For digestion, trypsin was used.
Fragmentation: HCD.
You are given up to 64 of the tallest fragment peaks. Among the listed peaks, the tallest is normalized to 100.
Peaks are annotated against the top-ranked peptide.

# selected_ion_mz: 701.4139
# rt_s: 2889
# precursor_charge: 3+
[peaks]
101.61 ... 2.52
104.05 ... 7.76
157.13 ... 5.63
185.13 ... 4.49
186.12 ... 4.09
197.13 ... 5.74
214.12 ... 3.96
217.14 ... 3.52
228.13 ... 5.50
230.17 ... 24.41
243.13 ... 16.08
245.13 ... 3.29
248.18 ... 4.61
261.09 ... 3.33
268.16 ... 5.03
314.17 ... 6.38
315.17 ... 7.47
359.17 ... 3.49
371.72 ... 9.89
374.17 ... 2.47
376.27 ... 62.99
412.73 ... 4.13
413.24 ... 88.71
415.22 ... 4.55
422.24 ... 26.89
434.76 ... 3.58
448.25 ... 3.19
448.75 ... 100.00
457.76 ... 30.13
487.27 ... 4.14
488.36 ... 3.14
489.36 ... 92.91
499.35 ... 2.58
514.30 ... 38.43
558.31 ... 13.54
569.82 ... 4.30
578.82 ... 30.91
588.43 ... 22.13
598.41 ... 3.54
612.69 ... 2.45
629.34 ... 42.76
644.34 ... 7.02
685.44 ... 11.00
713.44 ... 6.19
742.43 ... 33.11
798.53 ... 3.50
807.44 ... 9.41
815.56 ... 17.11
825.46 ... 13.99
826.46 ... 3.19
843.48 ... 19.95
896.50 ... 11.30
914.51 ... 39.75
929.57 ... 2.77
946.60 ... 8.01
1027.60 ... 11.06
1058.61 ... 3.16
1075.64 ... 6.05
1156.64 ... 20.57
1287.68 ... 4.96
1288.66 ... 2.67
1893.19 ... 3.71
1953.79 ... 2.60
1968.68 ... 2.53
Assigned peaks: 104.05: imm M; 157.13: int. AL-CO; 185.13: int. AL; 186.12: int. NV-CO; 214.12: int. NV; 217.14: int. MI-CO; 228.13: int. IN; 230.17: tag ion; 243.13: int. LE; 245.13: int. MI; 261.09: int. EM; 314.17: int. ALE; 359.17: int. MIN; 374.17: int. LEM; 376.27: y(1); 415.22: int. TALE; 487.27: b(3); 489.36: y(2); 558.31: b(4); 588.43: y(3); 629.34: b(5); 685.44: y(4)-NH3; 742.43: b(6); 798.53: y(5)-NH3; 815.56: y(5); 825.46: b(7)-H2O; 843.48: b(7); 896.50: b(8)-H2O; 914.51: b(8); 929.57: y(6)-NH3; 946.60: y(6); 1027.60: b(9); 1058.61: y(7)-NH3; 1075.64: y(7); 1156.64: b(10); 1287.68: b(11)
Leading candidate: [TMT6plex]-GAEAALTALEMINVLK[TMT6plex]
Probability correct: 0.90
Mods: a TMT 6/10/11-plex tag on the N-terminus and a TMT 6/10/11-plex tag on K16
Matched intensity: 57%
Bond coverage: 12 of 15
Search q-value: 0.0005
Neutral mass: 2101.220 Da
Residues whose order the peaks leave open: G1-E3, I12-N13